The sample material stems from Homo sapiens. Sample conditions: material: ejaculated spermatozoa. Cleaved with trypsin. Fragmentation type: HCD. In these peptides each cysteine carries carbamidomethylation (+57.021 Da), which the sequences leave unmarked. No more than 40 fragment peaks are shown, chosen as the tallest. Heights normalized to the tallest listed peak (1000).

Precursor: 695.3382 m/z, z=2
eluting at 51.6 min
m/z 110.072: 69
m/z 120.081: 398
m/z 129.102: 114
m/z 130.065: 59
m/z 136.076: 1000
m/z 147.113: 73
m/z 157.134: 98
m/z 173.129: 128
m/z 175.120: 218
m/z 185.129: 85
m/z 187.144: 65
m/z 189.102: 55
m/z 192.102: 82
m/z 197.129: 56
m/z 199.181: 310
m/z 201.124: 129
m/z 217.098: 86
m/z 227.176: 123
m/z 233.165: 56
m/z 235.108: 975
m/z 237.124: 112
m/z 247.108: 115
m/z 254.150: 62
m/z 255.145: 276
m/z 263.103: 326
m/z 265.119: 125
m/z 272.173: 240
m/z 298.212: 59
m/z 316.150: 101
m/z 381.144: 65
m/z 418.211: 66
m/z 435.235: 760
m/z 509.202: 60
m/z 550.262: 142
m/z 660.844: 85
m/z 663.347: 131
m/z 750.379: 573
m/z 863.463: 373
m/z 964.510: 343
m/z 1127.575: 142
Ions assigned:
* 175.120 = y1 +R
* 272.173 = y2 +P
* 435.235 = y3 +Y
* 550.262 = y4 +D
* 663.347 = y5 +I
* 750.379 = y6 +S
* 863.463 = y7 +L
* 964.510 = y8 +T
* 1127.575 = y9 +Y
* 263.103 = b2 +N[Deamidated]F
* 255.145 = y2-NH3
* 418.211 = y3-NH3
* 509.202 = b4-H2O
* 235.108 = a2
* 173.129 = internal LS-CO
* 201.124 = internal LS
* 237.124 = internal YT-CO
* 247.108 = internal YT-H2O
* 265.119 = internal YT
* 316.150 = internal SID
* 120.081 = immonium F
* 136.076 = immonium Y
Top hit: N[Deamidated]FYTLSIDYPR
Confidence in the match: 0.99
Modified residues: deamidation on N1
Calculated mass: 1388.6612 Da
Bonds covered: 9 of 10
Precursor neutral mass: 1388.662 Da